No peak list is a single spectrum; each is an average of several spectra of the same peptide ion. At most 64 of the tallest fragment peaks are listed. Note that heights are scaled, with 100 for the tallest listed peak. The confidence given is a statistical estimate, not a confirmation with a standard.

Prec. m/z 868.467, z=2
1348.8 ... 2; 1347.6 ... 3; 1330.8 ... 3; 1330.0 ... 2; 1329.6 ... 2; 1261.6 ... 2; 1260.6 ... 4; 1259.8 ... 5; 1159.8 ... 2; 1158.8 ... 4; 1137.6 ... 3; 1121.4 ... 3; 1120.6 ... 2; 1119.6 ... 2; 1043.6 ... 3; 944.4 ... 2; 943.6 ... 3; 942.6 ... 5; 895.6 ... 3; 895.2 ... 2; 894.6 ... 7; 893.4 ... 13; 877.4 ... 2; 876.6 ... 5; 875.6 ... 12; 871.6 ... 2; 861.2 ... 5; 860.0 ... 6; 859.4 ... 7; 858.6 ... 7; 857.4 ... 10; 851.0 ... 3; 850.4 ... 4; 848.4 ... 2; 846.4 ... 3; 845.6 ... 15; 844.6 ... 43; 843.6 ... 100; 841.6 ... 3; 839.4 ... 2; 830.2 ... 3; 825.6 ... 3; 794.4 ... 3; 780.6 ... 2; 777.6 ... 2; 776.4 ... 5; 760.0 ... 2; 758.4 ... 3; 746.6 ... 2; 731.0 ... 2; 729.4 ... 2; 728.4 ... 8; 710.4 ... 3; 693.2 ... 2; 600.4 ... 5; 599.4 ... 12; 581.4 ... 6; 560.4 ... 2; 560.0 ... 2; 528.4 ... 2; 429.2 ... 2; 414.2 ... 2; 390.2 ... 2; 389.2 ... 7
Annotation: 389.2 -> y3; 390.2 -> y3 13C; 560.4 -> b5-H2O; 581.4 -> y5-H2O; 599.4 -> y5; 600.4 -> y5 13C; 693.2 -> b6; 728.4 -> y6-H2O; 746.6 -> y6; 776.4 -> b7-H2O; 777.6 -> b7-H2O 13C; 794.4 -> b7; 825.6 -> y7-H2O; 843.6 -> y7; 844.6 -> y7 13C; 875.6 -> b8-H2O; 876.6 -> b8-H2O 13C; 893.4 -> b8; 894.6 -> b8 13C; 942.6 -> y8; 943.6 -> y8 13C; 1043.6 -> y9; 1119.6 -> b10-H2O; 1120.6 -> b10-H2O 13C; 1137.6 -> b10; 1158.8 -> y10; 1159.8 -> y10 13C; 1259.8 -> y11; 1329.6 -> b12-H2O; 1347.6 -> b12
Possible peptides:
#1 EFSITDTVPFPITLR 99%
Modified residues: none | Calculated mass: 1734.9192 Da | Explained intensity: 70%

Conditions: This one is from Danio rerio. Fragmentation type: CID. Fragments were measured at unit resolution, so match them within 0.5 m/z.